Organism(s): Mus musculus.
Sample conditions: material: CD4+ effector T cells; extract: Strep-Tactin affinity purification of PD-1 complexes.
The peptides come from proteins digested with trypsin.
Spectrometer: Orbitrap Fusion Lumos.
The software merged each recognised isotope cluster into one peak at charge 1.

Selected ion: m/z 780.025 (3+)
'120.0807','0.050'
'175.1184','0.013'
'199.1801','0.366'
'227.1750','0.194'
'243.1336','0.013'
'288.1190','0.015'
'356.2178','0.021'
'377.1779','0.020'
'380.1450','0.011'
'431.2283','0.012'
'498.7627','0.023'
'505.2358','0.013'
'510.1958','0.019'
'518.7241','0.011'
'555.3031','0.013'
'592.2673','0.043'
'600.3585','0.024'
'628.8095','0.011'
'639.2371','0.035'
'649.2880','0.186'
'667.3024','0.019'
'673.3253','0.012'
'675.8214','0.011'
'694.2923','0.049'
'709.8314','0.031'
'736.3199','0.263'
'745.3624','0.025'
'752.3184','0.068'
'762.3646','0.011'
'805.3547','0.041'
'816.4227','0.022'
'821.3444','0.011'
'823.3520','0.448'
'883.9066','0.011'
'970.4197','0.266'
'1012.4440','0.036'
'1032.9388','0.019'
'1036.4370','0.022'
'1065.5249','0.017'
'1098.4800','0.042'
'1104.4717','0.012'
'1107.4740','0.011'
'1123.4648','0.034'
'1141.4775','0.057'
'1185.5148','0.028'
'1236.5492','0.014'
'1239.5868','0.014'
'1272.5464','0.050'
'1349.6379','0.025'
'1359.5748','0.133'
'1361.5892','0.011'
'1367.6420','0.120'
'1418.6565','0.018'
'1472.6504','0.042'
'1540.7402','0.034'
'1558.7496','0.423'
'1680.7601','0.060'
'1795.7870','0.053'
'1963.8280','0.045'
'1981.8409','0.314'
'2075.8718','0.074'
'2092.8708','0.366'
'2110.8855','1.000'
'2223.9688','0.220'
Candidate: LEIYLTDEDFEFALDM(+15.99)SRD, very likely, 90%
Modifications: oxidation on M16
Calculated mass: 2337.0359 Da
Share of listed intensity explained: 18%
From protein: Supervillin (Svil, Q8K4L3)
Taxon: Mus musculus
Precursor neutral mass: 2337.053 Da
Order taken from the database: L1-E2, Y4-E8, D9-F10, D15-M16, S17-D19
Matched peaks:
377.1779 → y3+
639.2371 → y5+
752.3184 → y6+
823.3520 → y7+
970.4197 → y8+
1361.5892 → y11+
243.1336 → b2+
356.2178 → b3+
1239.5868 → b10+
805.3547 → y7-H2O+
1104.4717 → y18-NH3++
120.0807 → imm. F